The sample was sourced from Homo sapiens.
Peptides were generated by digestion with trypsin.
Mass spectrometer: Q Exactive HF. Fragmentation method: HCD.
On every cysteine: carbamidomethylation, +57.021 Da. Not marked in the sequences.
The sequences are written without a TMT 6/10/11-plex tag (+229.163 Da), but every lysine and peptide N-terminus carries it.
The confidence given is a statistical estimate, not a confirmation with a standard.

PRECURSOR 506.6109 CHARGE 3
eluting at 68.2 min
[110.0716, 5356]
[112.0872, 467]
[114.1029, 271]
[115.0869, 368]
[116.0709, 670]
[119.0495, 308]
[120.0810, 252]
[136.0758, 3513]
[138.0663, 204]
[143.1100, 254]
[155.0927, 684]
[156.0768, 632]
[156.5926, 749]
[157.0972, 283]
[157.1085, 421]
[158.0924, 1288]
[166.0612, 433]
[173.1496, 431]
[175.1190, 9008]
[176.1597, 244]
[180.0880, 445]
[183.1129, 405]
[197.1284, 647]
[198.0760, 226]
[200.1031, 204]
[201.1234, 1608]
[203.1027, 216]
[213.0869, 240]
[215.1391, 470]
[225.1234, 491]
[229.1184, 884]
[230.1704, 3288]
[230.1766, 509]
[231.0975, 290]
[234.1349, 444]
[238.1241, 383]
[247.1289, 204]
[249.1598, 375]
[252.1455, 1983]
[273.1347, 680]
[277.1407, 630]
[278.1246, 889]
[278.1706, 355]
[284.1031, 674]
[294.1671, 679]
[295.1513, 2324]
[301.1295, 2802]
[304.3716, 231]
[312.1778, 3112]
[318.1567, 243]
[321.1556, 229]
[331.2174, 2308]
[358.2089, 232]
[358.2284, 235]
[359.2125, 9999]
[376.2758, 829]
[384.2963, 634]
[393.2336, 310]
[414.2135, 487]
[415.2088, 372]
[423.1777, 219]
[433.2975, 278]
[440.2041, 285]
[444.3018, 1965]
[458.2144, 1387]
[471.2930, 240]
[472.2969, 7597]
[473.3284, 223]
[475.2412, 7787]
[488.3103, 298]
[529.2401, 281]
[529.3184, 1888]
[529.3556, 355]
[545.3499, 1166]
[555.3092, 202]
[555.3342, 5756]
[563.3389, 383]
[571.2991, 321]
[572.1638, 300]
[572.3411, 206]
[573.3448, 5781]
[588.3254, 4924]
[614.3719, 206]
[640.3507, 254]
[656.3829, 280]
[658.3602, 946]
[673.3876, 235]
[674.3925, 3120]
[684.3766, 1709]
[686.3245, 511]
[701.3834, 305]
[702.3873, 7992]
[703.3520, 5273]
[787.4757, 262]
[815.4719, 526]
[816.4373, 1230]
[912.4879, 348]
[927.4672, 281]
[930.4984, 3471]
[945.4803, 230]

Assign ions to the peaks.
175.1190 is y1, 312.1778 is y2, 156.5926 is y2^2, 475.2412 is y3, 238.1241 is y3^2, 588.3254 is y4, 703.3520 is y5, 816.4373 is y6, 945.4803 is y7, 359.2125 is b1, 472.2969 is b2, 573.3448 is b3, 702.3873 is b4, 815.4719 is b5, 930.4984 is b6, 157.1085 is y1-18, 158.0924 is y1-17, 294.1671 is y2-18, 295.1513 is y2-17, 458.2144 is y3-17, 571.2991 is y4-17, 686.3245 is y5-17, 927.4672 is y7-18, 555.3342 is b3-18, 684.3766 is b4-18, 912.4879 is b6-18, 331.2174 is a1, 444.3018 is a2, 545.3499 is a3, 674.3925 is a4, 787.4757 is a5, 197.1284 is int. LT-18, 201.1234 is int. LD-28, 203.1027 is int. TE-28, 213.0869 is int. TE-18, 215.1391 is int. LT, 229.1184 is int. LD, 231.0975 is int. TE, 273.1347 is int. YH-28, 301.1295 is int. YH, 414.2135 is int. IYH, 529.2401 is int. DIYH, 110.0716 is Imm-H, 112.0872 is Imm-R-17, 136.0758 is Imm-Y, 230.1704 is cleaved tag

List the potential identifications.
1. ELTELDIYHR, probability 99%